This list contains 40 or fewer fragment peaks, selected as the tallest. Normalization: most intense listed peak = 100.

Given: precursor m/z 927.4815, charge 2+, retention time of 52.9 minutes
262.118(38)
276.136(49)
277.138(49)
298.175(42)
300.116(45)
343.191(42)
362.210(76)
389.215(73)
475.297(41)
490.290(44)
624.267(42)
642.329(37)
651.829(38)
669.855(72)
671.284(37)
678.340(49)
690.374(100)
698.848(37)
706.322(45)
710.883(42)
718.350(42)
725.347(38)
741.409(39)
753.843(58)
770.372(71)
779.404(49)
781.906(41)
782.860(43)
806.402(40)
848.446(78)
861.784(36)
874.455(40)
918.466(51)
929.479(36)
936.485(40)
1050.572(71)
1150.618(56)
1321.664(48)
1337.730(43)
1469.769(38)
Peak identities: 276.136 (b2), 362.210 (y3), 389.215 (b3), 690.374 (y6), 806.402 (b7), 848.446 (y8), 918.466 (precursor-H2O++)
Best candidate: FQIQTSTSLGTSQISQK (50%)
Observed mass: 1852.948 Da

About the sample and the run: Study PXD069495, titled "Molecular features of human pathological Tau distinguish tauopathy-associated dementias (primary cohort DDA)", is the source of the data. The biological source of the sample is Homo sapiens. Recorded for this sample: material: cerebral cortex; clinical group: chronic traumatic encephalopathy; extract: sarkosyl-insoluble fraction. The proteins underwent trypsin digestion. Data were collected on timsTOF Pro.